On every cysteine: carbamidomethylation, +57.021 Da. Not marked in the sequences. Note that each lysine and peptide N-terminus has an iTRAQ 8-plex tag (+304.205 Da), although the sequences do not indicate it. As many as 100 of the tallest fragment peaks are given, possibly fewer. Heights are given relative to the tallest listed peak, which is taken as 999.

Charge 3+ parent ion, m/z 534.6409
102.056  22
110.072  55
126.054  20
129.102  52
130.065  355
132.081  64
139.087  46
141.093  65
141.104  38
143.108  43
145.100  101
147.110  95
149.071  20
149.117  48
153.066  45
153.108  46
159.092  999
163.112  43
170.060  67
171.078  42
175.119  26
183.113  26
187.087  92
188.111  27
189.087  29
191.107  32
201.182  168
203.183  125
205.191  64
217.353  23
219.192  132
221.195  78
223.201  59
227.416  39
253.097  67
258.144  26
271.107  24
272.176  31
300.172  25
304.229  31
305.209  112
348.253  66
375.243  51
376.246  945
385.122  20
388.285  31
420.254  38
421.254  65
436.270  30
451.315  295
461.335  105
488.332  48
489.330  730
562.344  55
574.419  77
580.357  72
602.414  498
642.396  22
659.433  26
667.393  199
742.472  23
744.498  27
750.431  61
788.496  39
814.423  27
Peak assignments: y1 at 451.32; y2 at 580.36; y3 at 667.39; y4 at 814.42; b1 at 376.25; b2 at 489.33; b3 at 602.41; b4 at 788.50; y2-H2O at 562.34; a1 at 348.25; a2 at 461.34; a3 at 574.42; imm(E) at 102.06; imm(W) at 159.09; cleaved tag at 305.21
Interpretation: AILWM(ox)SEK
Estimated confidence: 99%
Competing matches: n/a
PTMs: oxidation on M5
Error: -6.2 ppm
Share of listed intensity explained: 60%
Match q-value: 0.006

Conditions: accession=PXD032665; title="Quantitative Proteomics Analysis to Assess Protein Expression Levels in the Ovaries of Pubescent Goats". The sample was prepared from Capra hircus. Sample details: strain: Anhui white goat; material: ovary; itraq mix: prepubertal and pubertal ovaries. Enzymatic digestion was performed using trypsin. For these measurements the instrument was Q Exactive HF.